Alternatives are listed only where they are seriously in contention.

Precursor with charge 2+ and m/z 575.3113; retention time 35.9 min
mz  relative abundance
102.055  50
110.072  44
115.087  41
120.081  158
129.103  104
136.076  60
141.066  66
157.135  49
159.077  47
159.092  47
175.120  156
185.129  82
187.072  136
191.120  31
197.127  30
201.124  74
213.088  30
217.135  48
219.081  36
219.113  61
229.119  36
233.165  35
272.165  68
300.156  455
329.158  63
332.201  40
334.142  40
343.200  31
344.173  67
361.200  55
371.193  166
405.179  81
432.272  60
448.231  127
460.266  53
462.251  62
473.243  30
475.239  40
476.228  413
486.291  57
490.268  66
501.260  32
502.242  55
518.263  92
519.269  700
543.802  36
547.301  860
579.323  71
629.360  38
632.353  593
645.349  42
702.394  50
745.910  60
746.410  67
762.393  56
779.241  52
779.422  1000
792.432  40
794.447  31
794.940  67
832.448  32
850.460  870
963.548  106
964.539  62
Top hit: ADIAFIGTWR
Estimated confidence: 0.99
Mods: none; Chemical formula: C54H80N14O14; Monoisotopic mass: 1148.5978 Da; Mass error: +8.9 ppm; Matched intensity: 64%; Bonds covered: 8 of 9; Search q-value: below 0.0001; Protein: Dissimilatory sulfite reductase alpha subunit (SAMN02745219_00872, A0A1M6D9M2); Measured neutral mass: 1148.608 Da
Peaks accounted for: 120.08: imm(F), 157.14: internal-IA-CO, 159.08: a2, 159.09: imm(W), 175.12: y1, 185.13: internal-IA, 187.07: b2, 191.12: internal-AF-CO, 201.12: internal-DI-CO, 219.11: internal-AF, 229.12: internal-DI, 272.17: a3, 300.16: b3, 332.20: internal-IAF, 343.20: a4, 344.17: y2-NH3, 361.20: y2, 371.19: b4, 462.25: y3, 490.27: a5, 501.26: y4-H2O, 502.24: y4-NH3, 518.26: b5, 519.27: y4, 632.35: y5, 762.39: y6-NH3, 779.42: y6, 832.45: y7-H2O, 850.46: y7, 963.55: y8

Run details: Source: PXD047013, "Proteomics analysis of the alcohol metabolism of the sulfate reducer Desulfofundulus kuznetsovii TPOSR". Species sampled: Desulfofundulus sp. TPOSR. Recorded for this sample: strain: TPOSR (DSM 110707); genome: GCF_011393055.1; material: cells; treatment: lactate (20 mM) as electron donor; time: mid-exponential phase. The digest was prepared with trypsin. For these measurements the instrument was Orbitrap Exploris 480 and fragmentation was done by HCD.